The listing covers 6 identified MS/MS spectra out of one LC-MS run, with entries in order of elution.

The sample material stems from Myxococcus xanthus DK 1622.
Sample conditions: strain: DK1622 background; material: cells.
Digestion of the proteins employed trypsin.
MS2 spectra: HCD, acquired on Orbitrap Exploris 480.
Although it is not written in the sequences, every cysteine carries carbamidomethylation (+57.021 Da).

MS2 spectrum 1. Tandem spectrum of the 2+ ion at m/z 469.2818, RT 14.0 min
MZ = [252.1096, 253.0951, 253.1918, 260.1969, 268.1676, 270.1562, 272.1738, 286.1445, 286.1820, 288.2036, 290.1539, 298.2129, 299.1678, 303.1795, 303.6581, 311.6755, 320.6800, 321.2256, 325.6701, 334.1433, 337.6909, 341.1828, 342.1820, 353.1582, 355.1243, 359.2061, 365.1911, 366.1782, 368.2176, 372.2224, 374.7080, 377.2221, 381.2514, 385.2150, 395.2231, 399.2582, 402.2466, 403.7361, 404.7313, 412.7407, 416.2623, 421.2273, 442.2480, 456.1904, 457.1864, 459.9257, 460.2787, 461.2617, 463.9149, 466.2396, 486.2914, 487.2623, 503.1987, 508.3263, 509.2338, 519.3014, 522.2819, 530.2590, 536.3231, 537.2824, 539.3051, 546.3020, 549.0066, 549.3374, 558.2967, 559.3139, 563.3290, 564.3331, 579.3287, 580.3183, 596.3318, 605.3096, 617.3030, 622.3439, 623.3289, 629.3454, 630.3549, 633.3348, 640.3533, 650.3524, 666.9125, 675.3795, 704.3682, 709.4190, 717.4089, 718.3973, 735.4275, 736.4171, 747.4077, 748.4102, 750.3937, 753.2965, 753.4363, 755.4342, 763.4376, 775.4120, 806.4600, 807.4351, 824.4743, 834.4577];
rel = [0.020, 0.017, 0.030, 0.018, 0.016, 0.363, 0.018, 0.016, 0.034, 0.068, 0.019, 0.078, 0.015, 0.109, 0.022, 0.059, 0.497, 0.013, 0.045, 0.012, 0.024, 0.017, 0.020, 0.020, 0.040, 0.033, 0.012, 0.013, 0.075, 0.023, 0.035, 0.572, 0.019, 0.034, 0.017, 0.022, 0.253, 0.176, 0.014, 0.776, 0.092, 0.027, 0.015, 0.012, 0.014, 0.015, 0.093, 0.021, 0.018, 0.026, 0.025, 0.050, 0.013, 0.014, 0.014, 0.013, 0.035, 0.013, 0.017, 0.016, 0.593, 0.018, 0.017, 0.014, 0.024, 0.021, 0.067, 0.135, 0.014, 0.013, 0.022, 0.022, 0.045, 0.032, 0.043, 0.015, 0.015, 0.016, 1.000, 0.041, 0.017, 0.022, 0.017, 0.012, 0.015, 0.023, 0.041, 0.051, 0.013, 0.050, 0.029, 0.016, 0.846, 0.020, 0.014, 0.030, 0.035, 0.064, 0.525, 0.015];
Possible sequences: {"IALTHNLR": "almost certain"}
Mods: none | Formula: C41H72N14O11 | Intensity explained: 78% | Cleavages seen: 6 of 7 | Neutral mass: 936.549 Da
Labelled peaks: y2 at 288.2036, y3 at 402.2466, y4 at 539.3051, y4^2 at 270.1562, y5 at 640.3533, y5^2 at 320.6800, y6 at 753.4363, y6^2 at 377.2221, y7 at 824.4743, y7^2 at 412.7407, b3 at 298.2129, b4 at 399.2582, b5 at 536.3231, y3-NH3 at 385.2150, y4-NH3 at 522.2819, y5-H2O at 622.3439, y5-NH3 at 623.3289, y5-H2O^2 at 311.6755, y6-H2O at 735.4275, y6-NH3 at 736.4171, y6-H2O^2 at 368.2176, y7-H2O at 806.4600, y7-H2O^2 at 403.7361, b4-H2O at 381.2514, b6-NH3 at 633.3348, a5 at 508.3263, prec-H2O^2 at 460.2787, internal-HN at 252.1096, internal-THN at 353.1582, internal-HNL at 365.1911, internal-LTHN at 466.2396

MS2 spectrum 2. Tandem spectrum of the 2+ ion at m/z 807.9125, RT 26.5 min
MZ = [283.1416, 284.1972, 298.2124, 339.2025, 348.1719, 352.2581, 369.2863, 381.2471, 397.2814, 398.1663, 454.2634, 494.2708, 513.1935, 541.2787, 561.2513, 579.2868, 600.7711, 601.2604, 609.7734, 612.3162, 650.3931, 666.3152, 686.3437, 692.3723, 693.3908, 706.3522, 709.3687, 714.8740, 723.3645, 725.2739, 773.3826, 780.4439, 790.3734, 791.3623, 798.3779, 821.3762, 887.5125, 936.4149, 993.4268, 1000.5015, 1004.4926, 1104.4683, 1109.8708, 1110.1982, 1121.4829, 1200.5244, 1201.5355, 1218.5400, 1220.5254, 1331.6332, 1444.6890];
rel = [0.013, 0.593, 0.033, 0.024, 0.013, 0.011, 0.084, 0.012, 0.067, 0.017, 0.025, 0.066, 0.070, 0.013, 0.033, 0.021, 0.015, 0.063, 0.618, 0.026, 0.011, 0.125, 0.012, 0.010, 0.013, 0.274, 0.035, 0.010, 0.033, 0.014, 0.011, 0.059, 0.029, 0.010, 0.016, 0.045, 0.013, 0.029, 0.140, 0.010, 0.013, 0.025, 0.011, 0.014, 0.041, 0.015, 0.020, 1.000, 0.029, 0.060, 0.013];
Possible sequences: {"VALLPQGDDPDTFAR": "almost certain"}
Mods: none | Formula: C71H111N19O24 | Intensity explained: 88% | Cleavages seen: 9 of 14 | Neutral mass: 1613.810 Da
Labelled peaks: y4 at 494.2708, y6 at 706.3522, y7 at 821.3762, y8 at 936.4149, y9 at 993.4268, y10 at 1121.4829, y10^2 at 561.2513, y11 at 1218.5400, y11^2 at 609.7734, y12 at 1331.6332, y12^2 at 666.3152, y13 at 1444.6890, b3 at 284.1972, b4 at 397.2814, y10-NH3 at 1104.4683, y11-H2O at 1200.5244, y11-H2O^2 at 600.7711, y11-NH3^2 at 601.2604, a4 at 369.2863, internal-PQG at 283.1416, internal-ALL at 298.2124, internal-LPQ at 339.2025, internal-PQGD at 398.1663, internal-PQGDD at 513.1935, y11-H2O M+1 at 1201.5355

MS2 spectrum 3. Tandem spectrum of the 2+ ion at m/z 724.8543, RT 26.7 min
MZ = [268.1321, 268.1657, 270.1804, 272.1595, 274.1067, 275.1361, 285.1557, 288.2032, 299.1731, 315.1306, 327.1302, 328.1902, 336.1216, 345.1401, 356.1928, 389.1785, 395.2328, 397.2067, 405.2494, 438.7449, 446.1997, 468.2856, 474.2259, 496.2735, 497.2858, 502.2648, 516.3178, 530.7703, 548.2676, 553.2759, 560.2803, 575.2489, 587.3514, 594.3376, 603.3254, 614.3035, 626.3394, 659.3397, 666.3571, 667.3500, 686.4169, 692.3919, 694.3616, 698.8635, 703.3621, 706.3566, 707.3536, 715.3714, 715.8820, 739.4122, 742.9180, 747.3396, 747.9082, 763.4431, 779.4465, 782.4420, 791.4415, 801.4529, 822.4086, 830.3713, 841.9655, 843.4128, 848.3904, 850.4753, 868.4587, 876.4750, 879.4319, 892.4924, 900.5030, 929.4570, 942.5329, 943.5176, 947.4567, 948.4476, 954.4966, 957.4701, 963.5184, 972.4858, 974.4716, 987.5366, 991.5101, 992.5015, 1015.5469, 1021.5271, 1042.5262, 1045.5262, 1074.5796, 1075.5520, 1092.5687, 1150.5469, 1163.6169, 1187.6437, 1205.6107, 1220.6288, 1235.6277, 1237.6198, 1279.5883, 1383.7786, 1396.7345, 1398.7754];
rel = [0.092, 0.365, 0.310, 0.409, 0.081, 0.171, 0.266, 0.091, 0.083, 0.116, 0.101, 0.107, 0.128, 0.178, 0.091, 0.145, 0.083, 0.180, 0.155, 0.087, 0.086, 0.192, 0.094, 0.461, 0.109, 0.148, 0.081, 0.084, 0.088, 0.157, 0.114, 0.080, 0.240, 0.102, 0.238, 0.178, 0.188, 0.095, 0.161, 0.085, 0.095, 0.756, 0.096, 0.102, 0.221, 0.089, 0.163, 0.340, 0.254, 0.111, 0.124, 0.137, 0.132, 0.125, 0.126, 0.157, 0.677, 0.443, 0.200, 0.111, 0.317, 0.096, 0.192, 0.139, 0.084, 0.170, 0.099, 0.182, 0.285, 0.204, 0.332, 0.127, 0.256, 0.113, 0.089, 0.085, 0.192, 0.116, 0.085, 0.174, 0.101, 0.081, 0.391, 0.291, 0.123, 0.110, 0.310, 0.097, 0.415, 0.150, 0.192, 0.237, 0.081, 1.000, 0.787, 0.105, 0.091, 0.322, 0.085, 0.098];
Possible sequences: {"TVAMGTATDVLNAGGA": "highly likely"}
Mods: none | Formula: C59H101N17O23S | Intensity explained: 10% | Cleavages seen: 5 of 15 | Neutral mass: 1447.694 Da
Labelled peaks: y4 at 275.1361, y5 at 389.1785, y6 at 502.2648, b3 at 272.1595, b9 at 848.3904, b10 at 947.4567, b7-H2O at 614.3035, b9-H2O at 830.3713, b10-H2O at 929.4570, b11-H2O at 1042.5262
Probable second peptide in the scan: FTDGATPTPVISHAILTYNR, charge 3, m/z 725.38; its peaks: y4 at 553.2759, y5 at 666.3571, y6 at 779.4465, y8 at 987.5366, y9 at 1074.5796, y12 at 1383.7786

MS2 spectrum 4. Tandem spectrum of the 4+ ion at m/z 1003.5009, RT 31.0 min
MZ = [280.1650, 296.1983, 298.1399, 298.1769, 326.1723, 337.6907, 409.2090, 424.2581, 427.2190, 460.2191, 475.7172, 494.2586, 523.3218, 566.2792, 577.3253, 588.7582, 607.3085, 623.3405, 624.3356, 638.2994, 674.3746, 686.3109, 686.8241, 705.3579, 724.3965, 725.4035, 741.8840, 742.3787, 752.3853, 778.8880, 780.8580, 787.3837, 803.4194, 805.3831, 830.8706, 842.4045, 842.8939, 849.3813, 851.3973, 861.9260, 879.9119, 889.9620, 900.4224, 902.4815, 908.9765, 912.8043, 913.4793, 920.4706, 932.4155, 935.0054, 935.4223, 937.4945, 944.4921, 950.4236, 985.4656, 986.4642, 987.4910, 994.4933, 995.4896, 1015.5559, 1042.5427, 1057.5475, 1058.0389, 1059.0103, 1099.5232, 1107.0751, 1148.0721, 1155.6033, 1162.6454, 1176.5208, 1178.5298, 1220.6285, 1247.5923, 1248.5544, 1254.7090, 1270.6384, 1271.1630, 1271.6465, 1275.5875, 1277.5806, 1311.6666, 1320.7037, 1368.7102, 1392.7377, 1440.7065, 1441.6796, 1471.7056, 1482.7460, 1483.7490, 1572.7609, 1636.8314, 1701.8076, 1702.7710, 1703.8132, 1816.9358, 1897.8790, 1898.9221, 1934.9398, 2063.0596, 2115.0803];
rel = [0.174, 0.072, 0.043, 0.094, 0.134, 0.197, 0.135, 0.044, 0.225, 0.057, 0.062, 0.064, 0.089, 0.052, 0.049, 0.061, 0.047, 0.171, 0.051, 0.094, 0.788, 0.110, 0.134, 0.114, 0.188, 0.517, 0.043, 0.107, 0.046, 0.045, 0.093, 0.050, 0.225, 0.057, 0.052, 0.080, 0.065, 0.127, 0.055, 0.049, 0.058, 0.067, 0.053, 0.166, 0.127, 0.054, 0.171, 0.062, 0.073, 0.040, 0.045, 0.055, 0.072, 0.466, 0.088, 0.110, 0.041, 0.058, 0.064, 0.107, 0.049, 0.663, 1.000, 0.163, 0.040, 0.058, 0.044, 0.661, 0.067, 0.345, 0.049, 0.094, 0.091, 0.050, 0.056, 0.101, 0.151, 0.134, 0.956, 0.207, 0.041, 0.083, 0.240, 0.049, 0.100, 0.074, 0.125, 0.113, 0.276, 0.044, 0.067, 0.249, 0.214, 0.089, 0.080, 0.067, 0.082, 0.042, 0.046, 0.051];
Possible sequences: {"RSDTPEYTPEVPVTEPVPEAPAQEASAFLVEPPPAHR": "almost certain"}
Mods: none | Formula: C179H272N46O59 | Intensity explained: 59% | Cleavages seen: 22 of 36 | Neutral mass: 4009.974 Da
Labelled peaks: y5 at 577.3253, y6 at 674.3746, y6^2 at 337.6907, y7 at 803.4194, y8 at 902.4815, y9 at 1015.5559, y10 at 1162.6454, y12 at 1320.7037, y17 at 1816.9358, y17^2 at 908.9765, y18^2 at 944.4921, y20^2 at 1057.5475, y20^3 at 705.3579, y21^2 at 1107.0751, y22^2 at 1155.6033, y24^2 at 1270.6384, y26^2 at 1368.7102, y26^3 at 912.8043, y28^2 at 1482.7460, b4 at 460.2191, b6 at 686.3109, b7 at 849.3813, b8 at 950.4236, b8^2 at 475.7172, b10 at 1176.5208, b10^2 at 588.7582, b11 at 1275.5875, b11^2 at 638.2994, b12^2 at 686.8241, b13 at 1471.7056, b14 at 1572.7609, b15 at 1701.8076, b15^2 at 851.3973, y14-NH3^2 at 752.3853, y25-NH3^2 at 1311.6666, b8-H2O at 932.4155, b15-H2O^2 at 842.4045, b15-NH3^2 at 842.8939, a11 at 1247.5923, internal-PVT-H2O at 280.1650, internal-VPV at 296.1983, internal-PEA at 298.1399, internal-PVT at 298.1769, internal-PEV at 326.1723, internal-TPEV at 427.2190, internal-PVPEA at 494.2586, internal-PEVPVT at 623.3405

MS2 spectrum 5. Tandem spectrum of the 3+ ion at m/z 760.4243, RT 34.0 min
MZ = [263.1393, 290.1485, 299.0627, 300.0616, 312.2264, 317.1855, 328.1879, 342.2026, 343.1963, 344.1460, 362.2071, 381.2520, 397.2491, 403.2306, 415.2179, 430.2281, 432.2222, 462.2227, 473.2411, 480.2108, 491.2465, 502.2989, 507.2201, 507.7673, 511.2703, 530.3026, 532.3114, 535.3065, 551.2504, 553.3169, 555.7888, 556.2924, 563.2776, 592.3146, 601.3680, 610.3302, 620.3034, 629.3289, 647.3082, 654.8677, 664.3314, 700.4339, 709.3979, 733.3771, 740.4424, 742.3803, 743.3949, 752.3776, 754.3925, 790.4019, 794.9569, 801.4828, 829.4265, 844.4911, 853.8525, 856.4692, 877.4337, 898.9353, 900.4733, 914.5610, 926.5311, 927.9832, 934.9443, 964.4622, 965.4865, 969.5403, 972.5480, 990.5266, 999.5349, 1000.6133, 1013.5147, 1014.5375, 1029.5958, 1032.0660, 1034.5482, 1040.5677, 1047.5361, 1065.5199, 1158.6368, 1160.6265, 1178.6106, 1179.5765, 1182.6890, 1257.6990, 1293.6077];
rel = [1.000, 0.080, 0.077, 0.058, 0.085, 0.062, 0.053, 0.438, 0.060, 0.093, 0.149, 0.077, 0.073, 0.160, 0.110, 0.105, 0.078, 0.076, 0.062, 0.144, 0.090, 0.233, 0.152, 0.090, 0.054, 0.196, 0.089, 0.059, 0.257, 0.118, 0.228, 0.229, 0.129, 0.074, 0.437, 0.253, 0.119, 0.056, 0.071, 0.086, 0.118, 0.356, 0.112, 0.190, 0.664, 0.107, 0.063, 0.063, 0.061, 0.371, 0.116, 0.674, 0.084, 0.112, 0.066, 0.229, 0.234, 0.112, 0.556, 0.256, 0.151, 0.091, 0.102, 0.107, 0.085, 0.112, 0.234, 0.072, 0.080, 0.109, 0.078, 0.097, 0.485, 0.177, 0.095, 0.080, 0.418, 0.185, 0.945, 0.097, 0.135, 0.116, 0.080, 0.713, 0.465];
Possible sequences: {"IVVLPHLDLLTTSSGGLTSEAR": "highly likely"}
Mods: none | Formula: C100H171N27O33 | Intensity explained: 10% | Cleavages seen: 11 of 21 | Neutral mass: 2278.251 Da
Labelled peaks: y4 at 462.2227, y5 at 563.2776, y7 at 733.3771, y8 at 790.4019, y9 at 877.4337, y10 at 964.4622, y11 at 1065.5199, y15^2 at 754.3925, y18^2 at 927.9832, b3 at 312.2264, b9 at 1000.6133
Probable second peptide in the scan: IIDMFCPIGLGQR, charge 2, m/z 760.39; its peaks: b3 at 342.2026, b4 at 473.2411, y5 at 530.3026, y7 at 740.4424, y8 at 900.4733, y9 at 1047.5361, y11 at 1293.6077

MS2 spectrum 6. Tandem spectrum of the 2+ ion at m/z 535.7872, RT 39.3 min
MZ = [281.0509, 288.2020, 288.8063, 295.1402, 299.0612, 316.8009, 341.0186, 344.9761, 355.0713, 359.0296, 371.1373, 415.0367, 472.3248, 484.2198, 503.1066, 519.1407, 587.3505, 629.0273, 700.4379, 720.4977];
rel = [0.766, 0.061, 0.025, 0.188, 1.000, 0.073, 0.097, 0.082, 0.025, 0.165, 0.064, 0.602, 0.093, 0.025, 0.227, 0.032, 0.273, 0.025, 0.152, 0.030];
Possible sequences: {"[Gln->pyro-Glu]-QGAMLDALLR": "highly likely"}
Mods: cyclisation to pyroglutamate on the N-terminus | Formula: C46H79N13O14S | Intensity explained: 17% | Cleavages seen: 4 of 9 | Neutral mass: 1069.560 Da
Labelled peaks: y2 at 288.2020, y4 at 472.3248, y5 at 587.3505, y6 at 700.4379, b4 at 371.1373, b5 at 484.2198